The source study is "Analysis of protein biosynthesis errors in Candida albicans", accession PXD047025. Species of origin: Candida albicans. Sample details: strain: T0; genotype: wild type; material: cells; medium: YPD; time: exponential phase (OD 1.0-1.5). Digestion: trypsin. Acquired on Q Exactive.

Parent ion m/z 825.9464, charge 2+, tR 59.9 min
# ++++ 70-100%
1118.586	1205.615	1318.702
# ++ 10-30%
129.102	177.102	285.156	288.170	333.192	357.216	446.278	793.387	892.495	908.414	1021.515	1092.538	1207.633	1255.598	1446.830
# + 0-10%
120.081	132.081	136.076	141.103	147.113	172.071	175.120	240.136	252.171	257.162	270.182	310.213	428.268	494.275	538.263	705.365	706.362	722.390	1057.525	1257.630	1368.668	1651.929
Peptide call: [Carbamidomethyl]-FKLSPEGIAIYAER, 45% / FK[Carbamidomethyl]LSPEGIAIYAER, 25% / anything else, 30%
These differ only in where the modification sits.
Neutral mass: 1649.878 Da
Fragment matches for the first candidate: 175.120 [y1]; 538.263 [y4]; 722.390 [y6]; 892.495 [y8]; 1118.586 [y10]; 1205.615 [y11]; 1318.702 [y12]; 333.192 [b2]; 446.278 [b3]; 705.365 [y6-17]; 428.268 [b3-18]; 177.102 [a1]; 120.081 [F immonium]; 136.076 [Y immonium]